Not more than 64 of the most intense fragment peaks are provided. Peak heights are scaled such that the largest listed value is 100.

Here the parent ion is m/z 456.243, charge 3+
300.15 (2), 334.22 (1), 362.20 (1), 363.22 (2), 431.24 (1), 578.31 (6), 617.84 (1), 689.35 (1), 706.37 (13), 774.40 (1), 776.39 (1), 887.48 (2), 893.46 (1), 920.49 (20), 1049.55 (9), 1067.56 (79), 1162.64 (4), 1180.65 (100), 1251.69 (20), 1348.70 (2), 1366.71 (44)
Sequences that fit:
#1 DAIFK[+86.0368]QFHFK [good]
PTMs: hydroxyisobutyrylation on K5
Calculated mass: 1365.7081 Da
Bond coverage: 7 of 9
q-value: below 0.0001
Source protein: Pterin-4-alpha-carbinolamine dehydratase (Pcbd1, P61458)
Protein positions: 32-41
Order taken from the database: H8-K10
Assignments: {"1180.65": "y8+", "1067.56": "y7+", "1366.71": "p+", "920.49": "y6+", "1251.69": "y9+", "706.37": "y5+", "578.31": "y4+", "300.15": "b3+", "617.84": "y9-NH3++", "431.24": "y3+", "362.20": "int. FK[+86.0368]", "689.35": "y5-NH3+"}

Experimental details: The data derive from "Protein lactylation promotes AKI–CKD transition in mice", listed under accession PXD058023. Species sampled: Mus musculus. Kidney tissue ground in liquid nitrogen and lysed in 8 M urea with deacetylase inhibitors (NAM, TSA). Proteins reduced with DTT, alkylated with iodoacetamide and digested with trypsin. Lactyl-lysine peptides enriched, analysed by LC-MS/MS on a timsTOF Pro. Recorded for this sample: material: kidney. Proteins were cut into peptides with trypsin. Instrument of acquisition: timsTOF Pro. Fragment m/z values are singly charged equivalents where a charge could be assigned, and as recorded otherwise.